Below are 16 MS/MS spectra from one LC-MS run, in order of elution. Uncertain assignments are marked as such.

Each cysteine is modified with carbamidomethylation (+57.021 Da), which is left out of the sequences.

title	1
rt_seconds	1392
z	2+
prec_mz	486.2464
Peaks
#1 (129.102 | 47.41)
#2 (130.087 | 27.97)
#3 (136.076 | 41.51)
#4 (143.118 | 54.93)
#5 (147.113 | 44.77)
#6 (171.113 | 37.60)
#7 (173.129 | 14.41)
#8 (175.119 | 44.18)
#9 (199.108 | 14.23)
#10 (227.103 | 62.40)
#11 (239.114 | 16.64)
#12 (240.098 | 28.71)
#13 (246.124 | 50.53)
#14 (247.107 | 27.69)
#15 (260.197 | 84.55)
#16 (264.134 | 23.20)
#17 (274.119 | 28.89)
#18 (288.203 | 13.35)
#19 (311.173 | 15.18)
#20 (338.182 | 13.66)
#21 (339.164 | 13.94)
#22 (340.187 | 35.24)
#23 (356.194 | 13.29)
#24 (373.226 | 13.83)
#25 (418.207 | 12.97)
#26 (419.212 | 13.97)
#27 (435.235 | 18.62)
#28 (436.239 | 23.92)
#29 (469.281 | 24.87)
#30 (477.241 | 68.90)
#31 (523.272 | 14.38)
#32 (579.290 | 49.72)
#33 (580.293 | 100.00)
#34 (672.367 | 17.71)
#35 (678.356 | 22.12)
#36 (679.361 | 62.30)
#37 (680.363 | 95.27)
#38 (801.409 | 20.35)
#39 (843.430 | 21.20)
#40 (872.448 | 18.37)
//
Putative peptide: QYVGSPYR with an M+2 precursor
Assignment confidence: near certain
Fragment ions: 175.12 y1 +R, 338.18 y2 +Y, 435.24 y3 +P, 579.29 y5 +GS, 678.36 y6 +V, 418.21 y3-NH3, 274.12 b2-H2O, 264.13 a2, 136.08 Imm-Y, 580.29 y5 13C, 679.36 y6 13C, 680.36 y6 13C2

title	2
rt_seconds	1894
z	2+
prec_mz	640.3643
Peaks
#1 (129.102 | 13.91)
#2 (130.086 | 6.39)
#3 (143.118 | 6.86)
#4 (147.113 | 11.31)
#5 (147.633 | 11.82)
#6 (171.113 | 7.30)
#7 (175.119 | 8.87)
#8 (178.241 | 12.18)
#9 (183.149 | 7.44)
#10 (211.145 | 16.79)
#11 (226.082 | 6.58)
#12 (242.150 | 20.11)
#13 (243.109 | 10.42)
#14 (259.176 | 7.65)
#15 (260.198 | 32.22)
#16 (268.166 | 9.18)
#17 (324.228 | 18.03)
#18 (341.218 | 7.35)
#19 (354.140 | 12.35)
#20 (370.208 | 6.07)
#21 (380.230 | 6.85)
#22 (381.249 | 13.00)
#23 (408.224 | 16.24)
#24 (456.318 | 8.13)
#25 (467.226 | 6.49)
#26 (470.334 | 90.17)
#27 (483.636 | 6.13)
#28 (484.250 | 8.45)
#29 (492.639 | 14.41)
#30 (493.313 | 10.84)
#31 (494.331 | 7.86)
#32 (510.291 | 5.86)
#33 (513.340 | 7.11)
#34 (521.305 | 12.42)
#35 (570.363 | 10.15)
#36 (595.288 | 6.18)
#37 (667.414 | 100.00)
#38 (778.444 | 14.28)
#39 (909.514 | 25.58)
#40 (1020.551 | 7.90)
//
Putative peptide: AGLQNQPGGPVLK with an M+1 precursor
Assignment confidence: near certain
Fragment ions: 147.11 y1 +K, 260.20 y2 +L, 456.32 y4 +PV, 513.34 y5 +G, 570.36 y6 +G, 667.41 y7 +P, 909.51 y9 +NQ, 242.15 b3 +AGL, 370.21 b4 +Q, 484.25 b5 +N, 129.10 y1-H2O, 130.09 y1-NH3, 778.44 y8-NH3, 1020.55 y10-NH3, 467.23 b5-NH3, 595.29 b6-NH3, 143.12 internal-GL-CO, 171.11 internal-GL, 243.11 internal-QN, 408.22 internal-PGGPV, 521.31 internal-PGGPVL

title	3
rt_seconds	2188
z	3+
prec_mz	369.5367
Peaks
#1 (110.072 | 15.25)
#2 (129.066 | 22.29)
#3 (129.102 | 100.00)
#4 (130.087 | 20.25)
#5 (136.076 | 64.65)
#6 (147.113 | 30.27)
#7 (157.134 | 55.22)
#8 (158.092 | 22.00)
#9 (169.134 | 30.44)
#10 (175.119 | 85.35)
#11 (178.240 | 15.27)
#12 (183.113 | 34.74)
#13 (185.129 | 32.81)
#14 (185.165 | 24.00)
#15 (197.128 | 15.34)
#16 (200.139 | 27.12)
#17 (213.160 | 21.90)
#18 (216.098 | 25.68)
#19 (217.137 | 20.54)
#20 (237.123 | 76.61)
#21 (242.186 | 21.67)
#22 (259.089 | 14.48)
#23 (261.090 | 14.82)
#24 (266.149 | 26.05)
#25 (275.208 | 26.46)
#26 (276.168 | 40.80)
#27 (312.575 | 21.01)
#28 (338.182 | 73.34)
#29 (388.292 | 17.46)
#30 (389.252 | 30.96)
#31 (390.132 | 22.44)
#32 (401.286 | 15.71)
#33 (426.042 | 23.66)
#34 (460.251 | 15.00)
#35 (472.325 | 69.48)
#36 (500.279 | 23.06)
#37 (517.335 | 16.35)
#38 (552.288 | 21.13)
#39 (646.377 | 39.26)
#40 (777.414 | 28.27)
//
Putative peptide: TNLMEELKK with an M+1 precursor
Assignment confidence: near certain
Fragment ions: 147.11 y1 +K, 275.21 y2 +K, 388.29 y3 +L, 517.34 y4 +E, 646.38 y5 +E, 777.41 y6 +M, 216.10 b2 +TN, 129.10 y1-H2O, 130.09 y1-NH3

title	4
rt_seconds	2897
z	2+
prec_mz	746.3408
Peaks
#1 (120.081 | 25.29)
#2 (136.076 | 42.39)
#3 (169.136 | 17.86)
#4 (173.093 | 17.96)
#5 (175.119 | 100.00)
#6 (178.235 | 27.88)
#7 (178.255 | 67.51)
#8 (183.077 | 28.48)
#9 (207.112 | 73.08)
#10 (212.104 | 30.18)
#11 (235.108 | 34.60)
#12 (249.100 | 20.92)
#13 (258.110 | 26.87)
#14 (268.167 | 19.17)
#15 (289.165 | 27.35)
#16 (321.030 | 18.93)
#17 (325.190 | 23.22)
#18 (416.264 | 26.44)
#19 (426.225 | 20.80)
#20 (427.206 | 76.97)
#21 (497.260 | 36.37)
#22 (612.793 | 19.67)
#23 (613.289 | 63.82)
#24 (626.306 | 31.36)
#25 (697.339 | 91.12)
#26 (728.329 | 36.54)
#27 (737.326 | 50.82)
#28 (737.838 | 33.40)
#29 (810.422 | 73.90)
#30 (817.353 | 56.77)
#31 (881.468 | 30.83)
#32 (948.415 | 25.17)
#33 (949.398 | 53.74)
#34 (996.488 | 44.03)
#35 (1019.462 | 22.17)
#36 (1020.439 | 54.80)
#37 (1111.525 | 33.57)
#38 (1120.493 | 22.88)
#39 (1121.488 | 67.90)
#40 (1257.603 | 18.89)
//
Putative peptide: EAGLTAMGFADHDR with an M+1 precursor
Assignment confidence: very likely
Fragment ions: 175.12 y1 +R, 427.21 y3 +HD, 817.35 y7, 948.42 y8 +M, 1120.49 y10 +TA, 258.11 b3 +EAG, 183.08 b2-H2O, 173.09 a2, 737.33 prec-NH3++, 120.08 Imm-F, 1121.49 y10 13C

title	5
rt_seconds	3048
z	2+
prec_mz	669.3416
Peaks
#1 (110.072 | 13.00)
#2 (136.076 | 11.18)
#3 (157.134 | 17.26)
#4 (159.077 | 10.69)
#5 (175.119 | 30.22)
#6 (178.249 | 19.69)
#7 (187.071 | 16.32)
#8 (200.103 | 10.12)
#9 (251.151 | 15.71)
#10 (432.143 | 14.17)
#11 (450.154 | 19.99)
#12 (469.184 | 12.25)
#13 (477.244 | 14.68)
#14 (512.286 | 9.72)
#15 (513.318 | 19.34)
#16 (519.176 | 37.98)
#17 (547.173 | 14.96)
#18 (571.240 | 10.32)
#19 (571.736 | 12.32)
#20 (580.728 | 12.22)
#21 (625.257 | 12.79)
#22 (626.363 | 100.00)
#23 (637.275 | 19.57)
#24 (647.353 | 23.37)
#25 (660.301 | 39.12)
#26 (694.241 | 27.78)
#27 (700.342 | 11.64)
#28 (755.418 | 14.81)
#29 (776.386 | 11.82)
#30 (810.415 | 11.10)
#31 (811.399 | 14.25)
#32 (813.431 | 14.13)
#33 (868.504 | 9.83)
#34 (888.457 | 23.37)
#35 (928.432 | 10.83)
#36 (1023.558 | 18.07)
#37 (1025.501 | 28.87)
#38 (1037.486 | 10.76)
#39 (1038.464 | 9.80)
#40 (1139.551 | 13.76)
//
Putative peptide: ADQPGAGLDPLQR
Assignment confidence: long shot
Not ruled out: VDAAAVYVNASTR with an M+1 precursor [long shot]; VDAAAVYVN(deam)ASTR [long shot]
Fragment ions (top candidate): 175.12 y1 +R, 513.32 y4 +PLQ, 1023.56 y10, 512.29 y10++, 187.07 b2 +AD, 159.08 a2

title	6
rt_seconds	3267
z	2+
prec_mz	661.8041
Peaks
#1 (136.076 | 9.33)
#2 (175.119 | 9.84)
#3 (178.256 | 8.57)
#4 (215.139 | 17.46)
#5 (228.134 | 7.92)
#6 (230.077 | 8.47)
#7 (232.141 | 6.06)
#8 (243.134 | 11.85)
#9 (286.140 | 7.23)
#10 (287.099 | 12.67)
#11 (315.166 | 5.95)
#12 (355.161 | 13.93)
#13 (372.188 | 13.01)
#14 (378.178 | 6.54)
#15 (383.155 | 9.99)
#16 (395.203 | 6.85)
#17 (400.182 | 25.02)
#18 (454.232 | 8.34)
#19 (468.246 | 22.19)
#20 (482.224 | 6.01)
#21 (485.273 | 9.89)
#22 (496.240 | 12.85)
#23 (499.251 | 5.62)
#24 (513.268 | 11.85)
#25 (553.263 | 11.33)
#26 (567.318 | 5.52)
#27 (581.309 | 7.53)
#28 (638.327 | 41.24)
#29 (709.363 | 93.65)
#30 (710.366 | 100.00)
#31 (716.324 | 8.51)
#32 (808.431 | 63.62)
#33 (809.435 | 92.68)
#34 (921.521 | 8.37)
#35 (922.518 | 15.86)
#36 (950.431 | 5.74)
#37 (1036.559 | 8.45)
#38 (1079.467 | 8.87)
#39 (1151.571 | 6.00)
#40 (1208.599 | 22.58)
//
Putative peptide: LEESFYGYEGK with an M+1 precursor
Assignment confidence: very likely
Fragment ions: 496.24 y4, 553.26 y5 +G, 716.32 y6 +Y, 950.43 y8 +SF, 1079.47 y9 +E, 243.13 b2 +LE, 315.17 y3-H2O, 215.14 a2, 136.08 Imm-Y

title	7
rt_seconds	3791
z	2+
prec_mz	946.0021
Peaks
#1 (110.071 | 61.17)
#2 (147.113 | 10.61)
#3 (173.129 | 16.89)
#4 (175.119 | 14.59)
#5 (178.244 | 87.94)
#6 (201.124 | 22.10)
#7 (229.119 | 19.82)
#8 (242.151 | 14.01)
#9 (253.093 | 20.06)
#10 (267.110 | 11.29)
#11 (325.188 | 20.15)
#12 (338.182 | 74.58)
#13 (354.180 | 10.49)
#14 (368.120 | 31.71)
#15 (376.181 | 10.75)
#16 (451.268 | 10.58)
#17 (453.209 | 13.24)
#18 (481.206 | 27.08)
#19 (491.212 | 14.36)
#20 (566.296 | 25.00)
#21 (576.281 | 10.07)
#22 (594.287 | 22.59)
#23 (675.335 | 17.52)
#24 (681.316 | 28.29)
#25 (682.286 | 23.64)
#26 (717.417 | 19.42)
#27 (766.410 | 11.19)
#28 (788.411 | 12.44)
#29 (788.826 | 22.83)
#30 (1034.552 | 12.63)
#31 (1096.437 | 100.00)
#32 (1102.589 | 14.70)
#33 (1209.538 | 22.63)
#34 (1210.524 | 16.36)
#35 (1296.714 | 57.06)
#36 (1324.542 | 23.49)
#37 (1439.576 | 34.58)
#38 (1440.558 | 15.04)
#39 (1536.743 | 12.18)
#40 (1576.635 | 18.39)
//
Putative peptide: EVVEHPGAVAIIALDNDK with an M+1 precursor
Assignment confidence: very likely
Fragment ions: 147.11 y1 +K, 376.18 y3 +ND, 491.21 y4 +D, 675.34 y6 +AL, 788.41 y7 +I, 1296.71 y13, 229.12 b2 +EV, 594.29 b5 +VEH, 1102.59 b11, 576.28 b5-H2O, 201.12 a2, 566.30 a5, 242.15 internal-AVA, 325.19 internal-PGAV, 110.07 Imm-H

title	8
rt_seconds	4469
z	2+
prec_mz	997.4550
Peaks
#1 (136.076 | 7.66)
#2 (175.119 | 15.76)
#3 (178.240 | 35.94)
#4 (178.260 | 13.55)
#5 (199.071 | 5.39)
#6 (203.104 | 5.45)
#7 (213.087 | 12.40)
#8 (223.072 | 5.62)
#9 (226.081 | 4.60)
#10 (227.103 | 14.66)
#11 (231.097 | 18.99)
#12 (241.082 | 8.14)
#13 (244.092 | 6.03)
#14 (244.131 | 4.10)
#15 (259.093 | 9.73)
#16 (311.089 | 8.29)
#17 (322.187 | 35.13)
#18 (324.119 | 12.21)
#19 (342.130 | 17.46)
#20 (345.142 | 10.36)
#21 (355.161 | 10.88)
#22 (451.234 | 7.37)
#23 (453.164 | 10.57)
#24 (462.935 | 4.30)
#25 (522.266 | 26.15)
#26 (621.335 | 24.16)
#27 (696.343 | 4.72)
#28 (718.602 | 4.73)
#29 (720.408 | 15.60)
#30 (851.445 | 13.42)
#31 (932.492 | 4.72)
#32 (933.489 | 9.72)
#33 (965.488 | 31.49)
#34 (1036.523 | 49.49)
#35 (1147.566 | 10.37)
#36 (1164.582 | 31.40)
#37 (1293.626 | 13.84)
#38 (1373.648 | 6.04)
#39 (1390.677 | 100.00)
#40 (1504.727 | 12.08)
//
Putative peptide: EETENPEQANMVVAEFR with an M+1 precursor
Assignment confidence: near certain
Fragment ions: 175.12 y1 +R, 322.19 y2 +F, 451.23 y3 +E, 522.27 y4 +A, 621.34 y5 +V, 720.41 y6 +V, 851.45 y7 +M, 965.49 y8 +N, 1036.52 y9 +A, 1164.58 y10 +Q, 1293.63 y11 +E, 1390.68 y12 +P, 1504.73 y13 +N, 259.09 b2 +EE, 1147.57 y10-NH3, 1373.65 y12-NH3, 241.08 b2-H2O, 342.13 b3-H2O, 231.10 a2, 226.08 internal-EN-H2O, 227.10 internal-PE, 244.09 internal-EN, 345.14 internal-TEN, 355.16 internal-PEQ

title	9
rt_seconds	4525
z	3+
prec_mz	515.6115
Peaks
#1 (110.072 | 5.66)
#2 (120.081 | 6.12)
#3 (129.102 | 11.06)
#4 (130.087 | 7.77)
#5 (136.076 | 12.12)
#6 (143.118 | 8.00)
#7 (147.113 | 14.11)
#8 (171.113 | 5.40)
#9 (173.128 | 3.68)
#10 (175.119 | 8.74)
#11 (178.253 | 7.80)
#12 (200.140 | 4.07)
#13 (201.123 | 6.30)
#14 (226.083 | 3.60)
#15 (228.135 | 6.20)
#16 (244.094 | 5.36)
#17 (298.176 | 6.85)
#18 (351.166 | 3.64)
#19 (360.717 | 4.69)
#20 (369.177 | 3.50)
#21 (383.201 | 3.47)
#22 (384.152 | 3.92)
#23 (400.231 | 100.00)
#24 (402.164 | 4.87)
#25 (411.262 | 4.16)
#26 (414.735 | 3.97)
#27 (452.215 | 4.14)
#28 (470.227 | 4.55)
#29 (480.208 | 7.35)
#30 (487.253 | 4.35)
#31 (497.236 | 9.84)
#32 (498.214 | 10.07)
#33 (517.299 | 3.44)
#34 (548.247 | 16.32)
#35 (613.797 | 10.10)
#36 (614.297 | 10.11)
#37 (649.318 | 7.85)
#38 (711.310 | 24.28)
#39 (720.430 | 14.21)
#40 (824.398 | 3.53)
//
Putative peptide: ERFDYLPTVIYK with an M+1 precursor
Assignment confidence: likely
Fragment ions: 147.11 y1 +K, 720.43 y6, 360.72 y6++, 548.25 b4, 711.31 b5 +Y, 824.40 b6 +L, 129.10 y1-H2O, 130.09 y1-NH3, 298.18 internal-PTV, 411.26 internal-LPTV, 120.08 Imm-F, 136.08 Imm-Y

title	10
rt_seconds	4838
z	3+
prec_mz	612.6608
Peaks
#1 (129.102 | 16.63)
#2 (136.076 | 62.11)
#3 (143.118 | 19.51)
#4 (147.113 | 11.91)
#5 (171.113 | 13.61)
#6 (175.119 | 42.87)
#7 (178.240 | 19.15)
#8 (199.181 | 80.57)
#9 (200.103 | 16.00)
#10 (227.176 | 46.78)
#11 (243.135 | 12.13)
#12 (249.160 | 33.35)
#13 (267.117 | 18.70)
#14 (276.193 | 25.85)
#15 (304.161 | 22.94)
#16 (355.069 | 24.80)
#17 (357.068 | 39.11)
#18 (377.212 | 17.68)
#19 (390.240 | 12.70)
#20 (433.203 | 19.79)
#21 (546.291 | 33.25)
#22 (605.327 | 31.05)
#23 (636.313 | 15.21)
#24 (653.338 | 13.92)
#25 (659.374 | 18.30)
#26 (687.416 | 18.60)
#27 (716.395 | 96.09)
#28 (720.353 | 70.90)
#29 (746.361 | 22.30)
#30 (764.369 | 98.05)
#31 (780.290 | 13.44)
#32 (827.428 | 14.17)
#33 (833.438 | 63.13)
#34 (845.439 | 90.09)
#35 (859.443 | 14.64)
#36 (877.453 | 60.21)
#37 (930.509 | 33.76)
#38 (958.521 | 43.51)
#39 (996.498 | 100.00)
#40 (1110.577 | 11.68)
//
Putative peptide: HPLSSGGQILEGIIEER with an M+1 precursor
Assignment confidence: near certain
Fragment ions: 175.12 y1 +R, 304.16 y2 +E, 433.20 y3 +E, 546.29 y4 +I, 659.37 y5 +I, 716.40 y6 +G, 845.44 y7 +E, 958.52 y8 +L, 636.31 b7, 764.37 b8 +Q, 877.45 b9 +I, 827.43 y7-H2O, 746.36 b8-H2O, 859.44 b9-H2O, 143.12 internal-GI-CO, 171.11 internal-GI, 199.18 internal-IL-CO, 227.18 internal-IL, 243.14 internal-LE

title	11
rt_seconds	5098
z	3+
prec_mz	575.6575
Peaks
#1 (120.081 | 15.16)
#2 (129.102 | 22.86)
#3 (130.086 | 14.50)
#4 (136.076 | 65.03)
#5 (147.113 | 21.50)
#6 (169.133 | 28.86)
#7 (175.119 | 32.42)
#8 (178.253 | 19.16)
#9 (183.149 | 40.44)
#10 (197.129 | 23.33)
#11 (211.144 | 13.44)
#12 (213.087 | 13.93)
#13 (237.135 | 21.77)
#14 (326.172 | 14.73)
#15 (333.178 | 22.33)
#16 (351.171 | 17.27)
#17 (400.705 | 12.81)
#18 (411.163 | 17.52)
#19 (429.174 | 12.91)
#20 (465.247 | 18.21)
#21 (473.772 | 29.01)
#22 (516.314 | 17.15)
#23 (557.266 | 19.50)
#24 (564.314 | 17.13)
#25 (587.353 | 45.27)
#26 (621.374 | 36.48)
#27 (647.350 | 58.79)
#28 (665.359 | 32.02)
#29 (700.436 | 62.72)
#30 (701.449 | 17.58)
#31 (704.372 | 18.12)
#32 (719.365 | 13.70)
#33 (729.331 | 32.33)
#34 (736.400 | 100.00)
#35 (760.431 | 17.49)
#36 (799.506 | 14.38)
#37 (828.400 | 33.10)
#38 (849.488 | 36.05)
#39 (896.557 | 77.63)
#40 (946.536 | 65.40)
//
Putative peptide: YSGGHNLVPVIAELVR with an M+1 precursor
Assignment confidence: very likely
Fragment ions: 175.12 y1 +R, 516.31 y4 +ELV, 587.35 y5 +A, 700.44 y6 +I, 799.51 y7 +V, 896.56 y8 +P, 729.33 b7, 828.40 b8 +V, 136.08 Imm-Y

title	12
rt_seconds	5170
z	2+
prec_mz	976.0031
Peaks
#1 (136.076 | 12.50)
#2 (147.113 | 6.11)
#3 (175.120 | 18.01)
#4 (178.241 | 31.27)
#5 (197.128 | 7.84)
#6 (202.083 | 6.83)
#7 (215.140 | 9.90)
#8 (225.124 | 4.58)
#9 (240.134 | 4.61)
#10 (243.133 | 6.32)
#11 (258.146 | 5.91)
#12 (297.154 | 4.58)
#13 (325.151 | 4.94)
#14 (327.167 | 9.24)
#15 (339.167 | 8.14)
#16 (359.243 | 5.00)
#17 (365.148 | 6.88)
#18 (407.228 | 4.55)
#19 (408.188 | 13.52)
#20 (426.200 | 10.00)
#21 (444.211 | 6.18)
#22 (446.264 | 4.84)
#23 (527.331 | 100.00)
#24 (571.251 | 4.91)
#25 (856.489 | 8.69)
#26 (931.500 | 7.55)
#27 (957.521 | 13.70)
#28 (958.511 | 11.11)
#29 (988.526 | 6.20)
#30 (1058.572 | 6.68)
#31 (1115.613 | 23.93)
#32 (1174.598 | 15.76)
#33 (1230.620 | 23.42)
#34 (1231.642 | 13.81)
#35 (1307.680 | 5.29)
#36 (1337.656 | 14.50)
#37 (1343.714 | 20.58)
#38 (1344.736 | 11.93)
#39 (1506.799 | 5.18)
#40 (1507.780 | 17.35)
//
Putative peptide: EINSYLN(deam)GTTTIDPAALR with an M+1 precursor
Assignment confidence: very likely
Fragment ions: 175.12 y1 +R, 359.24 y3 +AL, 527.33 y5 +PA, 856.49 y8 +TID, 957.52 y9 +T, 1058.57 y10 +T, 1115.61 y11 +G, 1230.62 y12 +N(deam), 1343.71 y13 +L, 1506.80 y14 +Y, 243.13 b2 +EI, 444.21 b4 +NS, 225.12 b2-H2O, 339.17 b3-H2O, 426.20 b4-H2O, 215.14 a2, 202.08 internal-NS, 240.13 internal-PAA, 365.15 internal-NSY, 136.08 Imm-Y

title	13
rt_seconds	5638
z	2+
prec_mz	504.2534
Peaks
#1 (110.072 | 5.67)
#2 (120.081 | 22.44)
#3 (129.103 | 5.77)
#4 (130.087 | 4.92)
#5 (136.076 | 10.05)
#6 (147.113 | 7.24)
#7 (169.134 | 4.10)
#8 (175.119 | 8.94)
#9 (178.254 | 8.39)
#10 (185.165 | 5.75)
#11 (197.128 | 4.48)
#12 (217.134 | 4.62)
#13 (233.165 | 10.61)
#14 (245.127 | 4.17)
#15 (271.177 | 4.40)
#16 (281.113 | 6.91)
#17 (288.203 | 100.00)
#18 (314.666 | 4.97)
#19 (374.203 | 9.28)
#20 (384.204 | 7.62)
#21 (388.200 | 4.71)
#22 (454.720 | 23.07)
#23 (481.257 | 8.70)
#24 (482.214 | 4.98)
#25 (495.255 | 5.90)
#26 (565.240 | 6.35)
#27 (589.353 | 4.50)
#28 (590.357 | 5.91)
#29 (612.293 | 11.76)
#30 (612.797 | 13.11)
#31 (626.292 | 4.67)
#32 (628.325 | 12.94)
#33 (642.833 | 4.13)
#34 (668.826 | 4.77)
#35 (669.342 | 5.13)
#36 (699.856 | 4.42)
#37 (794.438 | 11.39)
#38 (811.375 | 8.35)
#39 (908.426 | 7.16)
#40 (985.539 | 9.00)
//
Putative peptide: VPFVHFFD
Assignment confidence: very likely
Fragment ions: 281.11 y2 +FD, 565.24 y4 +HF, 811.38 y6 +FV, 908.43 y7 +P, 454.72 y7++, 197.13 b2 +VP, 169.13 a2, 384.20 internal-FVH, 481.26 internal-PFVH, 628.33 internal-PFVHF, 110.07 Imm-H, 120.08 Imm-F

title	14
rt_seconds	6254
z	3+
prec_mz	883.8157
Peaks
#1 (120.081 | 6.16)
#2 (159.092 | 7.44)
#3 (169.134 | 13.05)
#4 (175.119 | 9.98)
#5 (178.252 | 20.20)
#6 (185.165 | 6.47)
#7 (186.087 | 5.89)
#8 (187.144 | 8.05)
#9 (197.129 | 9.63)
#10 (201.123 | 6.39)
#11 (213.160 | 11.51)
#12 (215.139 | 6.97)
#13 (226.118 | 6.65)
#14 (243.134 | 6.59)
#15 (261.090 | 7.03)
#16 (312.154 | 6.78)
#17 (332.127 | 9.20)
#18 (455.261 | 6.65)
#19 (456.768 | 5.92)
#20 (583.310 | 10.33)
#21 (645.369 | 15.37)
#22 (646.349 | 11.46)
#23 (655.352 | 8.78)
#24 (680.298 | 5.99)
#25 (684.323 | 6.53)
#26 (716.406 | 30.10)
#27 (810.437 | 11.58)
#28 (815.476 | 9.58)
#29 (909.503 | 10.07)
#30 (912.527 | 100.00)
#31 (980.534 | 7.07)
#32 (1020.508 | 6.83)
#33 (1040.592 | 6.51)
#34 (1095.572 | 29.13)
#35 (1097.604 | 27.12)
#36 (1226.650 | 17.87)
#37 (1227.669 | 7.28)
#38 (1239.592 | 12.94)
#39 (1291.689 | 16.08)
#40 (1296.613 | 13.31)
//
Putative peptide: LPDGTVLNVADITIEGQPVASAAQLR with an M+1 precursor
Assignment confidence: near certain
Fragment ions: 175.12 y1 +R, 645.37 y6, 716.41 y7 +A, 815.48 y8 +V, 912.53 y9 +P, 456.77 y9++, 1040.59 y10 +Q, 1097.60 y11 +G, 1226.65 y12 +E, 583.31 b6, 810.44 b8 +LN, 909.50 b9 +V, 980.53 b10 +A, 1095.57 b11 +D, 1291.69 b13-H2O, 169.13 internal-PV-CO, 185.17 internal-VL-CO, 186.09 internal-GQ, 187.14 internal-IT-CO, 197.13 internal-PV, 201.12 internal-TV, 213.16 internal-VL, 215.14 internal-IT, 226.12 internal-QP, 243.13 internal-IE

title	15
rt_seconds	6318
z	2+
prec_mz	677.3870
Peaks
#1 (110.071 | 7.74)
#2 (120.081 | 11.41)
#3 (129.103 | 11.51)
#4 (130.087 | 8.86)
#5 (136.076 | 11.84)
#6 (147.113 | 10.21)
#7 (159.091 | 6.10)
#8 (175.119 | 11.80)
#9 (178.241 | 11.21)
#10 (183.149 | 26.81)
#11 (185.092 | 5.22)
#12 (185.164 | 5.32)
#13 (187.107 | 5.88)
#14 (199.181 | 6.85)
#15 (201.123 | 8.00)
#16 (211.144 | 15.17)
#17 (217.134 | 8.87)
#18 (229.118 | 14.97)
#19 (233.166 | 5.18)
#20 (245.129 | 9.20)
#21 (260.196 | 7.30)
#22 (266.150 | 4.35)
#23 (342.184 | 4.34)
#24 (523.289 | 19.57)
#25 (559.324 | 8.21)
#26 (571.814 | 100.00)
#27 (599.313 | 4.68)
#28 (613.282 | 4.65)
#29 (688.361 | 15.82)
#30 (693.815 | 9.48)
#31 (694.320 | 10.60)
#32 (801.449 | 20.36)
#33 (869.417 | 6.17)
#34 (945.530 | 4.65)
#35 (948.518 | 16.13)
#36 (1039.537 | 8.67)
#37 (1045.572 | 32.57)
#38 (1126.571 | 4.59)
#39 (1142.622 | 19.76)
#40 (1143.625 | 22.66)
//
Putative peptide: PLPPFIEALAER with an M+1 precursor
Assignment confidence: near certain
Fragment ions: 175.12 y1 +R, 559.32 y5, 688.36 y6 +E, 801.45 y7 +I, 948.52 y8 +F, 1045.57 y9 +P, 523.29 y9++, 1142.62 y10 +P, 571.81 y10++, 211.14 b2 +PL, 183.15 a2, 217.13 internal-PF-CO, 245.13 internal-PF, 342.18 internal-PPF, 120.08 Imm-F, 1143.63 y10 13C

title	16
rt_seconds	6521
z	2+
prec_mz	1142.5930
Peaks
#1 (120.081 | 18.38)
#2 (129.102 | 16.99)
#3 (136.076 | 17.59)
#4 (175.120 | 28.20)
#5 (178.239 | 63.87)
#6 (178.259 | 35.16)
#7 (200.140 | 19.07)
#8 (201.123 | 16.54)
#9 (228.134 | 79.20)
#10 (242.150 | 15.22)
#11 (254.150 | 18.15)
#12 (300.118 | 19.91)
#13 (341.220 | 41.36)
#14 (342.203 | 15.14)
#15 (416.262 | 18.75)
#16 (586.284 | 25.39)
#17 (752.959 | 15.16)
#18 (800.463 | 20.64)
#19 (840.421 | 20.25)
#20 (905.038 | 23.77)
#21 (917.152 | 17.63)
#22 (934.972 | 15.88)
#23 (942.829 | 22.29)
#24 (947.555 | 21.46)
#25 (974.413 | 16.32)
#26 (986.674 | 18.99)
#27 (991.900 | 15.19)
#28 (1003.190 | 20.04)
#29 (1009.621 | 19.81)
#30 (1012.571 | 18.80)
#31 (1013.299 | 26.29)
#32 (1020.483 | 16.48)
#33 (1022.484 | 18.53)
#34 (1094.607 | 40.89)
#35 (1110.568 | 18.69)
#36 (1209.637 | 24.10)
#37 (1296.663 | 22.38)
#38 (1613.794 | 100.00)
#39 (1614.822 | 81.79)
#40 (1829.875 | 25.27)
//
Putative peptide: INLLDTPGYSDFFGEVVGALR with an M+1 precursor
Assignment confidence: near certain
Fragment ions: 175.12 y1 +R, 416.26 y4 +GAL, 800.46 y8, 1094.61 y10 +FF, 1209.64 y11 +D, 1296.66 y12 +S, 1613.79 y15 +PGY, 1829.88 y17 +DT, 228.13 b2 +IN, 341.22 b3 +L, 200.14 a2, 242.15 internal-GAL, 342.20 internal-LLD, 120.08 Imm-F, 136.08 Imm-Y

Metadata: The sample under study is from Moorella thermoacetica ATCC 39073. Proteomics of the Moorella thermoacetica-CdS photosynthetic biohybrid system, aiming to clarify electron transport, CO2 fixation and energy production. Conditions of this sample: strain: ATCC 39073. The protease here was trypsin. How were the spectra acquired? On Orbitrap Fusion Lumos, using HCD.